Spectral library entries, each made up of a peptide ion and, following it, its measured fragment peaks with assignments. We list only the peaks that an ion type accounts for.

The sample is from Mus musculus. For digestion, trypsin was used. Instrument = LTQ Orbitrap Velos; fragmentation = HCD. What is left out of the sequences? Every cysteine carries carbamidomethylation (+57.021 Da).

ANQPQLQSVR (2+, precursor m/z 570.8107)
84.045	28	Q-NH3 immonium
86.097	100	L/I immonium
101.071	67	Q immonium
158.092	12	a2
169.061	16	b2-NH3
175.119	47	y1
186.088	37	b2
297.118	14	b3-NH3
339.204	8	internal PQL
361.219	19	y3
414.241	8	y7^2
469.265	16	y8-H2O^2
489.281	19	y4
602.361	21	y5
730.419	16	y6
810.448	7	y7-NH3
827.473	82	y7
Match probability: 0.99